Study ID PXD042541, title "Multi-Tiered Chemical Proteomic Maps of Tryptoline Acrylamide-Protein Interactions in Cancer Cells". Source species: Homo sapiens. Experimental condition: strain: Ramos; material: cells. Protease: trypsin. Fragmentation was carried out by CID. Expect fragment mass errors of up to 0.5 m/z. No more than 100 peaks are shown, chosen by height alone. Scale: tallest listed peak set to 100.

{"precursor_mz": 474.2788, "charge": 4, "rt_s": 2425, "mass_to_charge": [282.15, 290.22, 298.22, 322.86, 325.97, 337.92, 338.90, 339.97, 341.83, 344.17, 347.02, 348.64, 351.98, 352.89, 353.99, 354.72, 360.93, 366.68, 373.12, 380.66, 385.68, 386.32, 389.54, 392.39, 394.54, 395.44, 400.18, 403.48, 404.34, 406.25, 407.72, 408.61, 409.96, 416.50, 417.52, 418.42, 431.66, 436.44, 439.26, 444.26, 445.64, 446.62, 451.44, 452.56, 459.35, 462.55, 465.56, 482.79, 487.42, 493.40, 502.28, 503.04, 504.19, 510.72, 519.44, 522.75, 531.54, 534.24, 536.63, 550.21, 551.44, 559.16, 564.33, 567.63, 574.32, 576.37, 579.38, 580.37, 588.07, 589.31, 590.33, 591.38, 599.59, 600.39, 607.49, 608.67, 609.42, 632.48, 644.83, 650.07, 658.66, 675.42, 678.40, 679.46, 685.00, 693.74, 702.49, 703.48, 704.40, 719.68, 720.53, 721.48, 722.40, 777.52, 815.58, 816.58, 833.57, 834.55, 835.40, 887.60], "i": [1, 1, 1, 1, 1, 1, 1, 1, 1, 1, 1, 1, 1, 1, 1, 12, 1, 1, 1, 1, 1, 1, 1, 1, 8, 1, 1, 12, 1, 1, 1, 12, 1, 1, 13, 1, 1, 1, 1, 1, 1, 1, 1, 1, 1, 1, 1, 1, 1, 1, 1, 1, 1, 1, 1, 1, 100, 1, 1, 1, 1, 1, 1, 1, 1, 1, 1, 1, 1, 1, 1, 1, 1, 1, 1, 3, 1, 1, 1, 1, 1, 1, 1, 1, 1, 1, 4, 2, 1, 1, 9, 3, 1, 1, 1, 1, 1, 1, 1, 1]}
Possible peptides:
1. ELHINLIPNK[+304.2071]QDR - weak
Precursor neutral mass: 1893.086 Da
Labelled peaks: y6 3+ (354.72) | b7-H2O 2+ or b7-NH3 2+ (408.61) | b7 2+ (417.52) | y6 2+ (531.54) | b6-H2O (702.49) | b6-H2O M+1 (703.48) | b6 (720.53) | b6 M+1 (721.48)